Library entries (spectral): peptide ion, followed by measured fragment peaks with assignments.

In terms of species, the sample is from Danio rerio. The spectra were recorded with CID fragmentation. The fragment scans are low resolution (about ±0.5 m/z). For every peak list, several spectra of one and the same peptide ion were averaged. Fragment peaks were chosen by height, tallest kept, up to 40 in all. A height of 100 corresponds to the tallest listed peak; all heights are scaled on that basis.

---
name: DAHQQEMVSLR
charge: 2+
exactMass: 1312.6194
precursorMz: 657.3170
msms:
  305.80: 10
  306.20: 10
  375.20: 24  # y3
  452.00: 9  # b4
  474.20: 15  # y4
  486.60: 13
  487.00: 9
  546.60: 16
  547.00: 12
  547.40: 11
  564.00: 100  # y9(2+)
  564.60: 56
  565.40: 11
  565.80: 14
  599.60: 33  # y10(2+)
  600.40: 13
  600.80: 11
  605.40: 18  # y5
  624.20: 13
  636.00: 12
  639.60: 18
  640.20: 14
  641.40: 10
  647.00: 9
  648.60: 46  # prec-18(2+)
  649.00: 27
  651.40: 9
  653.40: 9
  655.20: 15
  709.00: 9  # b6
  734.20: 16  # y6
  735.40: 9
  862.40: 29  # y7
  863.60: 13  # y7 M+1
  864.20: 9
  939.20: 15  # b8
  940.20: 14
  973.40: 14  # y8-17
  990.40: 24  # y8
  991.40: 13  # y8 M+1
Posterior probability: 0.99

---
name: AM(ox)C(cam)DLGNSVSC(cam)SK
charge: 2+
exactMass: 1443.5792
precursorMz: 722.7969
msms:
  447.20: 17
  463.20: 21  # y4-18
  481.20: 100  # y4
  482.20: 32  # y4 M+1
  543.20: 26
  580.40: 34  # y5
  607.20: 32  # b5
  613.80: 21  # y11(2+)
  643.80: 15
  646.80: 24
  665.20: 37
  667.40: 34  # y6
  669.40: 24
  688.40: 20
  691.00: 28
  695.40: 21
  701.20: 16
  704.20: 45
  705.60: 24
  712.20: 37
  712.80: 15
  715.40: 44
  838.60: 73  # y8
  848.20: 23
  883.40: 15
  947.40: 34
  951.60: 33  # y9
  965.40: 19
  1226.80: 31  # y11
  1228.60: 18
Posterior probability: 0.99

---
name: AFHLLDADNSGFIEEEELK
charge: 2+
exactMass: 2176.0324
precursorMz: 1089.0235
msms:
  356.20: 31  # b3
  697.40: 54  # b6
  768.40: 30  # b7
  776.60: 41  # y6
  777.60: 19  # y6 M+1
  860.00: 26
  883.60: 40  # b8
  889.60: 36  # y7
  971.60: 25
  980.00: 100  # y17(2+)
  980.60: 44
  997.60: 32  # b9
  1045.60: 31
  1054.20: 26
  1059.20: 30
  1066.60: 24  # b10-18
  1072.00: 50
  1079.20: 26
  1080.20: 31  # prec-18(2+)
  1080.60: 78
  1081.20: 57
  1081.60: 56
  1180.80: 23  # y10
  1182.80: 20
  1288.80: 20  # b12
  1294.80: 52  # y11
  1295.60: 20
  1402.00: 24  # b13
  1402.80: 34
  1410.80: 20
  1411.80: 29
  1480.80: 81  # y13
  1481.80: 26  # y13 M+1
  1531.00: 28  # b14
  1595.80: 51  # y14
  1596.80: 44  # y14 M+1
  1597.80: 33
  1709.00: 30  # y15
  1709.80: 41
  1823.00: 22
Posterior probability: 0.99

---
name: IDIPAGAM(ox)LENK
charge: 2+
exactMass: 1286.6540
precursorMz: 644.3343
msms:
  229.00: 4  # b2
  261.20: 5  # y2
  342.20: 13  # b3
  372.20: 5  # y3-18
  442.20: 3
  472.80: 16
  473.80: 81  # y9(2+)
  474.20: 32
  474.80: 19
  503.40: 4  # y4
  521.80: 4
  530.40: 45  # y10(2+)
  530.80: 26
  603.40: 4
  622.40: 4
  631.00: 4
  631.60: 3
  635.40: 12  # prec-18(2+)
  635.80: 8
  637.00: 6
  637.40: 5
  638.40: 4
  647.40: 15
  721.40: 4  # y6
  778.60: 15  # y7
  779.40: 9  # y7 M+1
  780.00: 3
  785.40: 4  # b8
  849.60: 6  # y8
  883.40: 4
  898.60: 4  # b9
  929.60: 5  # y9-17
  946.60: 100  # y9
  947.40: 44  # y9 M+1
  948.40: 18
  949.40: 6
  1027.60: 5  # b10
  1028.60: 3  # b10 M+1
  1059.60: 6  # y10
  1060.60: 3  # y10 M+1
Posterior probability: 0.99